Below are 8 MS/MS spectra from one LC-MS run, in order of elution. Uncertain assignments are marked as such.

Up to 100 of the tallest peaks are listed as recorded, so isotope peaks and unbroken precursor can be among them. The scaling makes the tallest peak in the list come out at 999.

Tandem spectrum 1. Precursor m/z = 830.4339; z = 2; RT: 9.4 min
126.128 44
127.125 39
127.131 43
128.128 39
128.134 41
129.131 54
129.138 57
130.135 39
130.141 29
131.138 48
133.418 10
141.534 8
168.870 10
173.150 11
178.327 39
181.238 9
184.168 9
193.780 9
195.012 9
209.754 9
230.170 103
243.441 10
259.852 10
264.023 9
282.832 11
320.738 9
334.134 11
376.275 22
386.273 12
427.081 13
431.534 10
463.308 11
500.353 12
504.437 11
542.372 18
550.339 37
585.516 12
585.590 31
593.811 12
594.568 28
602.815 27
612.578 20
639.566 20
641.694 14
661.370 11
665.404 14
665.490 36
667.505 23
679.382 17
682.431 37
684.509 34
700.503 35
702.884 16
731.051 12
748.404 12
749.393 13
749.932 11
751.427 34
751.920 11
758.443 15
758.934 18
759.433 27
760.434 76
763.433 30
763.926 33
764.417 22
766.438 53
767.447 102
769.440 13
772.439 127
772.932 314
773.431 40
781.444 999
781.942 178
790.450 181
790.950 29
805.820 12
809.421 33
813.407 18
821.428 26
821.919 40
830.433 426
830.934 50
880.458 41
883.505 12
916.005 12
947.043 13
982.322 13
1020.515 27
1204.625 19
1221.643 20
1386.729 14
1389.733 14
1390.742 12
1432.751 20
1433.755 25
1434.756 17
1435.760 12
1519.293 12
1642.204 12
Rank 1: [TMT6plex]-RRGT[Phospho]GGSESSK[TMT6plex]
Confidence: good, 85%
Other candidates: [TMT6plex]-RRGTGGS[Phospho]ESSK[TMT6plex] - speculative, 15%
The site of the modification is ambiguous.
What each peak is (best match): tag reporter = 126.13, tag reporter = 127.13, tag reporter = 127.13, tag reporter = 128.13, tag reporter = 128.13, tag reporter = 129.13, tag reporter = 129.14, tag reporter = 130.14, tag reporter = 130.14, tag reporter = 131.14, whole tag = 230.17, y1 = 376.28, b1 = 386.27, y2 = 463.31, b2 = 542.37, y3 = 550.34, b10-H3PO4 2+ = 593.81, y4-H2O = 661.37, y4 = 679.38, b4-H3PO4 = 682.43, y5-H2O = 748.40, y5-NH3 = 749.39, prec-H3PO4 2+ = 781.44, prec-H3PO4 2+ isotope = 781.94, prec-H2O 2+ = 821.43, prec-NH3 2+ = 821.92, prec 2+ = 830.43, prec 2+ isotope = 830.93, y7 = 880.46, b7-H3PO4 = 883.51, y9-H3PO4 = 1020.52

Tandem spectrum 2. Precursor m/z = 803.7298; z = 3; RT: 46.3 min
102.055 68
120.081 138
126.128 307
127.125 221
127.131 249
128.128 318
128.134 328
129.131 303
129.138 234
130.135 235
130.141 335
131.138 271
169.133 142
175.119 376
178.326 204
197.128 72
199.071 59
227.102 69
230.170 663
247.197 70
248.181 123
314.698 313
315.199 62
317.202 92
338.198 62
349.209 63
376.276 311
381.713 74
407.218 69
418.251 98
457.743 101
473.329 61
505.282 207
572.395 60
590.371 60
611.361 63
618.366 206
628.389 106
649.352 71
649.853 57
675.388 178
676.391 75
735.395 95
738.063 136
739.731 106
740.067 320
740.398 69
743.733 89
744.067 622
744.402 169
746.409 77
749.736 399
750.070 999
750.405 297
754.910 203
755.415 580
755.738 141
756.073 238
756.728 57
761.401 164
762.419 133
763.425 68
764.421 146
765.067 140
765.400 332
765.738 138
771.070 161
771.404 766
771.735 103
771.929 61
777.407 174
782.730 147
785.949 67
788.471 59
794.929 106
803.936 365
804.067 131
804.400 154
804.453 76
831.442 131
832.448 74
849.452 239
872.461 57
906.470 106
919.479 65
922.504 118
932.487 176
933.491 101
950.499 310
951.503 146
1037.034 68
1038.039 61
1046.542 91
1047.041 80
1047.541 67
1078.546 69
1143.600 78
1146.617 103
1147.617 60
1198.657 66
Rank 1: [TMT6plex]-STSIGSSTPVFSM[Oxidation]SS[Phospho]PISRR
Confidence: good, 95%
What each peak is: immonium F = 120.08, tag reporter = 126.13, tag reporter = 127.13, tag reporter = 127.13, tag reporter = 128.13, tag reporter = 128.13, tag reporter = 129.13, tag reporter = 129.14, tag reporter = 130.14, tag reporter = 130.14, tag reporter = 131.14, y1 = 175.12, whole tag = 230.17, y5 2+ = 314.70, y5 2+ isotope = 315.20, b1 = 317.20, y6-H3PO4 2+ = 349.21, b2 = 418.25, b3 = 505.28, a4 = 590.37, y5-NH3 = 611.36, b4 = 618.37, y5 = 628.39, b5 = 675.39, b5 isotope = 676.39, b6 = 762.42, b6 isotope = 763.43, prec-H3PO4 3+ = 771.07, b7-H2O = 831.44, b7-H2O isotope = 832.45, b7 = 849.45, a8 = 922.50, b8-H2O = 932.49, b8-H2O isotope = 933.49, b8 = 950.50, b8 isotope = 951.50, b10 = 1146.62, b10 isotope = 1147.62

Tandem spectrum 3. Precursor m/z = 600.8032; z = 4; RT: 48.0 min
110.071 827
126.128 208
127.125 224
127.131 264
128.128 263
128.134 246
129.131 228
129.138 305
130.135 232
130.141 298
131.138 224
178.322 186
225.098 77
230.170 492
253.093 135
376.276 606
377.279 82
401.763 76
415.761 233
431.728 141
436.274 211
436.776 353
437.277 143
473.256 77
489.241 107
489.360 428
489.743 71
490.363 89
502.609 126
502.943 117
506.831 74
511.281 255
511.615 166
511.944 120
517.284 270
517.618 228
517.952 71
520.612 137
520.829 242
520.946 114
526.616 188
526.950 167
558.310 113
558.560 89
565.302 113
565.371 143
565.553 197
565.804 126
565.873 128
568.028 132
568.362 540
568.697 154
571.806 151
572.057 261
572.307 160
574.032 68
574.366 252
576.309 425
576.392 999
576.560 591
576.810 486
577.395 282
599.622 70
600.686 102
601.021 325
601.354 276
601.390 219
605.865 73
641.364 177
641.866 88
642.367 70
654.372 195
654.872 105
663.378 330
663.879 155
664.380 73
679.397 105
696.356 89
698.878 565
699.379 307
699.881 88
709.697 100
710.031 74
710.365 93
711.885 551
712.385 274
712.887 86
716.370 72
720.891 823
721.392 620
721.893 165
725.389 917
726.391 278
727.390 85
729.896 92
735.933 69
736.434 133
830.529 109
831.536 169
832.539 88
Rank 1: [TMT6plex]-NEK[TMT6plex]PLTS[Phospho]DDHC[Methylthio]SLK[TMT6plex]
Confidence: fair, 75%
Other candidates: [TMT6plex]-NEK[TMT6plex]PLT[Phospho]SDDHC[Methylthio]SLK[TMT6plex] - speculative, 25%
The site of the modification is ambiguous.
What each peak is (best match): immonium H = 110.07, tag reporter = 126.13, tag reporter = 127.13, tag reporter = 127.13, tag reporter = 128.13, tag reporter = 128.13, tag reporter = 129.13, tag reporter = 129.14, tag reporter = 130.14, tag reporter = 130.14, tag reporter = 131.14, whole tag = 230.17, y1 = 376.28, y1 isotope = 377.28, b3 2+ = 415.76, y5 2+ = 431.73, b2 = 473.26, y6 2+ = 489.24, y2 = 489.36, y6 2+ isotope = 489.74, y2 isotope = 490.36, b5 2+ = 520.83, prec-H3PO4 4+ = 576.31, y3 = 576.39, prec-H3PO4 4+ isotope = 576.56, prec-H3PO4 4+ 2nd isotope = 576.81, y3 isotope = 577.40, b7-H3PO4 2+ = 605.87, b8-H3PO4 2+ = 663.38, b8-H3PO4 2+ isotope = 663.88, b8-H3PO4 2+ 2nd isotope = 664.38, b9-H3PO4 2+ = 720.89, b9-H3PO4 2+ isotope = 721.39, b9-H3PO4 2+ 2nd isotope = 721.89, y4 = 725.39, y4 isotope = 726.39, y4 2nd isotope = 727.39

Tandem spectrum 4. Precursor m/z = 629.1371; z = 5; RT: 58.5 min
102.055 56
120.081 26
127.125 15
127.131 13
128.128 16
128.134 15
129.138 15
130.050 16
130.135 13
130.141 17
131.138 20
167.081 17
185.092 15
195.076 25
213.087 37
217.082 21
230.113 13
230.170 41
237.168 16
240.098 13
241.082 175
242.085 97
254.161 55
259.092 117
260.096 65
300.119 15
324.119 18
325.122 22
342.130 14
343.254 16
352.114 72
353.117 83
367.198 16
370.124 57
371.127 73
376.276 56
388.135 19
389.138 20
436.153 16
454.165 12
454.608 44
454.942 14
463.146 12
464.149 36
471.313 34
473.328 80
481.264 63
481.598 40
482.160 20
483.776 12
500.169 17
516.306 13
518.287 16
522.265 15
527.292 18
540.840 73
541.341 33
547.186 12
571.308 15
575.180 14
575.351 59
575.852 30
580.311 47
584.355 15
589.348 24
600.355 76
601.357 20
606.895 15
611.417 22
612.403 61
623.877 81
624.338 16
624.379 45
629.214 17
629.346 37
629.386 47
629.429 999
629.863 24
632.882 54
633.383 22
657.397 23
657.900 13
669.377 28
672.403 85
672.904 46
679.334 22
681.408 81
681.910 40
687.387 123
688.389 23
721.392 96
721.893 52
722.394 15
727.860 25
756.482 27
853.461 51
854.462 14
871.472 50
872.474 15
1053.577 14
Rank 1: [TMT6plex]-LQESPSLSALSETQPPS[Phospho]PARPSVPK[TMT6plex]
Confidence: firm, 99%
What each peak is: immonium E = 102.06, tag reporter = 127.13, tag reporter = 127.13, tag reporter = 128.13, tag reporter = 128.13, tag reporter = 129.14, tag reporter = 130.14, tag reporter = 130.14, tag reporter = 131.14, whole tag = 230.17, y2 2+ = 237.17, b1 = 343.25, y1 = 376.28, b2 = 471.31, y2 = 473.33, y11 3+ = 481.26, y11 3+ isotope = 481.60, y8 2+ = 540.84, y8 2+ isotope = 541.34, y9-H3PO4 2+ = 575.35, y9-H3PO4 2+ isotope = 575.85, b3 = 600.36, b3 isotope = 601.36, y10-H3PO4 2+ = 623.88, y9 2+ = 624.34, y10-H3PO4 2+ isotope = 624.38, b4-H2O = 669.38, y11-H3PO4 2+ = 672.40, y11-H3PO4 2+ isotope = 672.90, b4 = 687.39, b4 isotope = 688.39, y11 2+ = 721.39, y11 2+ isotope = 721.89, y11 2+ 2nd isotope = 722.39, y5 = 756.48, b6-H2O = 853.46, b6-H2O isotope = 854.46, b6 = 871.47, b6 isotope = 872.47, b8-H2O = 1053.58

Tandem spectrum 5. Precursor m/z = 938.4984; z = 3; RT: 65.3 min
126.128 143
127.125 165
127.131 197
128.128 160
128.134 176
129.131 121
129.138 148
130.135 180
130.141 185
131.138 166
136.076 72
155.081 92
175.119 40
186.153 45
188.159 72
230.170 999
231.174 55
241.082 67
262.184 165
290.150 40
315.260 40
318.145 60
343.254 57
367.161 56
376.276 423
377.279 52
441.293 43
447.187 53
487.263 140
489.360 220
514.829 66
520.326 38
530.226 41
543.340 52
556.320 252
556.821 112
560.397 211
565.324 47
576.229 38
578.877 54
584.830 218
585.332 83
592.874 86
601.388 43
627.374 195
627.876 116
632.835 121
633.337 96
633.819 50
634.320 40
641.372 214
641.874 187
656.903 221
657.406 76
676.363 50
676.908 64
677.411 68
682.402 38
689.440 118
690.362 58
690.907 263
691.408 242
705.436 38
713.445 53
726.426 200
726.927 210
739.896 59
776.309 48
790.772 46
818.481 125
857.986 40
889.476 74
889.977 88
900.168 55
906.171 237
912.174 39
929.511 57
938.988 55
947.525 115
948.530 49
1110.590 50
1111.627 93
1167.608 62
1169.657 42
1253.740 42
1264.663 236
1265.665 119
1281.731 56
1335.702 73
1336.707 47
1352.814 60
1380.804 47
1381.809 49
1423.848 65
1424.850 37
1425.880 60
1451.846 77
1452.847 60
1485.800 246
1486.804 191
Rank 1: [TMT6plex]-IIS[Phospho]REVSDGIVAPGYEEEALK[TMT6plex]
Confidence: firm, 98%
What each peak is: tag reporter = 126.13, tag reporter = 127.13, tag reporter = 127.13, tag reporter = 128.13, tag reporter = 128.13, tag reporter = 129.13, tag reporter = 129.14, tag reporter = 130.14, tag reporter = 130.14, tag reporter = 131.14, immonium Y = 136.08, int. PG = 155.08, whole tag = 230.17, whole tag isotope = 231.17, a1 = 315.26, int. PGY = 318.15, b1 = 343.25, y1 = 376.28, y1 isotope = 377.28, int. PGYE = 447.19, y2 = 489.36, b8-H3PO4 2+ = 556.32, b8-H3PO4 2+ isotope = 556.82, y3 = 560.40, int. PGYEE = 576.23, b9-H3PO4 2+ = 584.83, b9-H3PO4 2+ isotope = 585.33, y9 2+ = 632.84, y9 2+ isotope = 633.34, b9 2+ = 633.82, b9 2+ isotope = 634.32, b10-H3PO4 2+ = 641.37, b10-H3PO4 2+ isotope = 641.87, y4 = 689.44, b10 2+ = 690.36, b11-H3PO4 2+ = 690.91, b11-H3PO4 2+ isotope = 691.41, b12-H3PO4 2+ = 726.43, b12-H3PO4 2+ isotope = 726.93, b11 2+ = 739.90, y5 = 818.48, y6-H2O = 929.51, y6 = 947.53, y6 isotope = 948.53, y7 = 1110.59, b8-H3PO4 = 1111.63, y8 = 1167.61, y9 = 1264.66, y9 isotope = 1265.67, b10-H3PO4 = 1281.73, y10 = 1335.70, y10 isotope = 1336.71, b11-H3PO4 = 1380.80, b11-H3PO4 isotope = 1381.81, b12-H3PO4 = 1451.85, b12-H3PO4 isotope = 1452.85

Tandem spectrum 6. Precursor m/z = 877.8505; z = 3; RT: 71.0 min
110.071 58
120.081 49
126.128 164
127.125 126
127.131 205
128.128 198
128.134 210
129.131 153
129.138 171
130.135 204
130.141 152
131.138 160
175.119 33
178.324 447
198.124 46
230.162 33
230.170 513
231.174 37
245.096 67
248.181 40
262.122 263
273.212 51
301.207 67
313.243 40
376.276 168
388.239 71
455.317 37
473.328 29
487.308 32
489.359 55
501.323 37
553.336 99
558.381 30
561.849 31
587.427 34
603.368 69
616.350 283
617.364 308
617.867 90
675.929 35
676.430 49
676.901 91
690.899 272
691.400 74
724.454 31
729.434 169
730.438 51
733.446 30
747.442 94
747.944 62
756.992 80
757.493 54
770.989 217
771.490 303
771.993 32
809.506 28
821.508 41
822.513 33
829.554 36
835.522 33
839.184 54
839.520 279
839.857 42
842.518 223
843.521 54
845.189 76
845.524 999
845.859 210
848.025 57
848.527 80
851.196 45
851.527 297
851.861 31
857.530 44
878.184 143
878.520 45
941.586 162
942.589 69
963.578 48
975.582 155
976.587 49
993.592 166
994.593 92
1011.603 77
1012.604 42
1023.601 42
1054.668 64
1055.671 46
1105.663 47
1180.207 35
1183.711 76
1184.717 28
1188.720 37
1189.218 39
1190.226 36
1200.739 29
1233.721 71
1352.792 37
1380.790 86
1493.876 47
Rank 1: [TMT6plex]-ASIDILVIEK[TMT6plex]PGPPSS[Phospho]IK[TMT6plex]
Confidence: fair, 65%
Other candidates: [TMT6plex]-ASIDILVIEK[TMT6plex]PGPPS[Phospho]SIK[TMT6plex] - speculative, 30%
The site of the modification is ambiguous.
What each peak is (best match): tag reporter = 126.13, tag reporter = 127.13, tag reporter = 127.13, tag reporter = 128.13, tag reporter = 128.13, tag reporter = 129.13, tag reporter = 129.14, tag reporter = 130.14, tag reporter = 130.14, tag reporter = 131.14, whole tag = 230.17, whole tag isotope = 231.17, a1 = 273.21, b1 = 301.21, y1 = 376.28, b2 = 388.24, a3 = 473.33, y2 = 489.36, b3 = 501.32, y3-H3PO4 = 558.38, b4 = 616.35, y9-H3PO4 2+ = 675.93, y9-H3PO4 2+ isotope = 676.43, b5 = 729.43, b5 isotope = 730.44, b10 2+ = 770.99, b10 2+ isotope = 771.49, b10 2+ 2nd isotope = 771.99, y6-H3PO4 = 839.52, b6 = 842.52, b6 isotope = 843.52, prec-H3PO4 3+ = 845.19, b12 2+ = 848.03, b12 2+ isotope = 848.53, b7 = 941.59, b7 isotope = 942.59, y8-H3PO4 = 993.59, y8-H3PO4 isotope = 994.59, b8 = 1054.67, b8 isotope = 1055.67, b9 = 1183.71, b9 isotope = 1184.72

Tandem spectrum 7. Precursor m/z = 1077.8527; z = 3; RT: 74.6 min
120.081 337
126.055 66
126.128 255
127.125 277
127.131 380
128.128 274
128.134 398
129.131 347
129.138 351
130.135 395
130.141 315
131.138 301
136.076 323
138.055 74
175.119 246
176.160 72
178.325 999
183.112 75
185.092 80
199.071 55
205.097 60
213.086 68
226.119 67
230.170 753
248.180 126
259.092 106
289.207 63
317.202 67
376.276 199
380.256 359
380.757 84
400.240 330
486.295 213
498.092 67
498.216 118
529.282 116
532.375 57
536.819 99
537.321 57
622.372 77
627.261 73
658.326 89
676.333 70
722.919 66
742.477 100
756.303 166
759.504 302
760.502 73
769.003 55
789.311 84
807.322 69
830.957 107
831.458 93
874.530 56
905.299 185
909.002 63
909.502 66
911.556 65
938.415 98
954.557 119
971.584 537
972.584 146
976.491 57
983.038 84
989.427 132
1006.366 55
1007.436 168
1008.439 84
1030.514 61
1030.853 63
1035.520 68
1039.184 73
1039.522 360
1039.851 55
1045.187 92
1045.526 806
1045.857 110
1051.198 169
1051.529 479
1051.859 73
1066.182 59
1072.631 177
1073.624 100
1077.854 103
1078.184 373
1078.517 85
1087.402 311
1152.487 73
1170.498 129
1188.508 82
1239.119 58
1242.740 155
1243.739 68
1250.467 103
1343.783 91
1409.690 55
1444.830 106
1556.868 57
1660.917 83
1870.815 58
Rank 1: [TMT6plex]-ST[Phospho]EEC[Methylthio]LSYFGVSETTGLTPDQVK[TMT6plex]R
Confidence: good, 95%
Other candidates: [TMT6plex]-S[Phospho]TEEC[Methylthio]LSYFGVSETTGLTPDQVK[TMT6plex]R - speculative, 5%
The site of the modification is ambiguous.
What each peak is (best match): immonium F = 120.08, tag reporter = 126.13, tag reporter = 127.13, tag reporter = 127.13, tag reporter = 128.13, tag reporter = 128.13, tag reporter = 129.13, tag reporter = 129.14, tag reporter = 130.14, tag reporter = 130.14, tag reporter = 131.14, immonium Y = 136.08, y1 = 175.12, int. PD-CO = 185.09, int. FG = 205.10, int. PD = 213.09, whole tag = 230.17, int. EE = 259.09, a1 = 289.21, b1 = 317.20, y4 2+ = 380.26, y4 2+ isotope = 380.76, b2-H3PO4 = 400.24, y6 2+ = 486.30, b2 = 498.22, b3-H3PO4 = 529.28, y2 = 532.38, y7 2+ = 536.82, y7 2+ isotope = 537.32, b3 = 627.26, b4-H3PO4 = 658.33, y11 2+ = 722.92, y4-NH3 = 742.48, b4 = 756.30, y4 = 759.50, y4 isotope = 760.50, b5-H3PO4 = 807.32, y13 2+ = 830.96, y13 2+ isotope = 831.46, y5 = 874.53, b5 = 905.30, y15 2+ = 909.00, y15 2+ isotope = 909.50, y6-NH3 = 954.56, y6 = 971.58, y6 isotope = 972.58, b7-H3PO4 = 1007.44, b7-H3PO4 isotope = 1008.44, prec-H3PO4 3+ = 1045.19, y7 = 1072.63, prec 3+ = 1077.85, prec 3+ isotope = 1078.18, prec 3+ 2nd isotope = 1078.52, b7-H2O = 1087.40, b8-H3PO4 = 1170.50, y9 = 1242.74, y9 isotope = 1243.74, b8-H2O = 1250.47, y10 = 1343.78, y11 = 1444.83, y13 = 1660.92

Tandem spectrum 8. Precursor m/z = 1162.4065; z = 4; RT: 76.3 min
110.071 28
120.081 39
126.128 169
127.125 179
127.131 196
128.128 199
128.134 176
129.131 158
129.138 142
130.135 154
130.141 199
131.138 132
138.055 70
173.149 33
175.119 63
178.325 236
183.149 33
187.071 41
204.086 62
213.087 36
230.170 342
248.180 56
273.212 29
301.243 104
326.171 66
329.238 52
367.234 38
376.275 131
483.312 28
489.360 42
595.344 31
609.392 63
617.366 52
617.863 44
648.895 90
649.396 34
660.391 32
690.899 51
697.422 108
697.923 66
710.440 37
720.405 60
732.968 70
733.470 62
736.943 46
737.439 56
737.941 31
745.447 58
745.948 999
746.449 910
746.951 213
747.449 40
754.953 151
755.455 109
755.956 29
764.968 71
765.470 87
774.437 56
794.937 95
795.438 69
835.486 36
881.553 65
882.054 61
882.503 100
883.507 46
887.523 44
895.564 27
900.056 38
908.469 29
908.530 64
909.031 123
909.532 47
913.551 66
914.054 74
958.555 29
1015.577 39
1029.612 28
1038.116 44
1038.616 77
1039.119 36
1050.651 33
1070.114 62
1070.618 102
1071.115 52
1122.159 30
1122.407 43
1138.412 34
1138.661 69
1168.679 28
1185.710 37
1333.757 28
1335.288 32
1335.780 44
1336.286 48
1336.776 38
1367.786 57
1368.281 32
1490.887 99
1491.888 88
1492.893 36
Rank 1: [TMT6plex]-VM[Oxidation]AINLAGVGK[TMT6plex]PSLPSEPVVALDPIDPPGK[TMT6plex]PEVIS[Phospho]VTR
Confidence: good, 85%
Other candidates: [TMT6plex]-VM[Oxidation]AINLAGVGK[TMT6plex]PSLPSEPVVALDPIDPPGK[TMT6plex]PEVISVT[Phospho]R - speculative, 5%
The site of the modification is ambiguous.
What each peak is (best match): tag reporter = 126.13, tag reporter = 127.13, tag reporter = 127.13, tag reporter = 128.13, tag reporter = 128.13, tag reporter = 129.13, tag reporter = 129.14, tag reporter = 130.14, tag reporter = 130.14, tag reporter = 131.14, y1 = 175.12, whole tag = 230.17, a1 = 301.24, int. EPV = 326.17, b1 = 329.24, int. PVVA = 367.23, b3-CH4SO = 483.31, int. PVVALD = 595.34, int. PPGK[TMT6plex] = 609.39, y10-H3PO4 2+ = 648.90, y10-H3PO4 2+ isotope = 649.40, b4 = 660.39, y11-H3PO4 2+ = 697.42, y11-H3PO4 2+ isotope = 697.92, b5-CH4SO = 710.44, y12-H3PO4 2+ = 745.95, y12-H3PO4 2+ isotope = 746.45, y12-H3PO4 2+ 2nd isotope = 746.95, y12-H3PO4 2+ 3rd isotope = 747.45, b11 2+ = 764.97, b11 2+ isotope = 765.47, b5 = 774.44, y12 2+ = 794.94, y12 2+ isotope = 795.44, int. PPGK[TMT6plex]PE = 835.49, y8-H3PO4 = 882.50, y8-H3PO4 isotope = 883.51, b6 = 887.52, y15-H3PO4 2+ = 908.53, y15-H3PO4 2+ isotope = 909.03, y15-H3PO4 2+ 2nd isotope = 909.53, b14 2+ = 913.55, b14 2+ isotope = 914.05, b7 = 958.56, b8 = 1015.58, b9-CH4SO = 1050.65, b17 2+ = 1070.11, b17 2+ isotope = 1070.62, b17 2+ 2nd isotope = 1071.12, y12-H3PO4 = 1490.89, y12-H3PO4 isotope = 1491.89, y12-H3PO4 2nd isotope = 1492.89

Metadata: The material is from Mus musculus. Conditions of this sample: strain: C57BL/6J; material: quadriceps muscle; extract: TiO2 phosphopeptide enrichment (acetyl-lysine flow-through); sex: male; mixed groups: young, aged, aged + Corylin, pooled reference. Protease: trypsin. The peptides were measured on Orbitrap Fusion Lumos.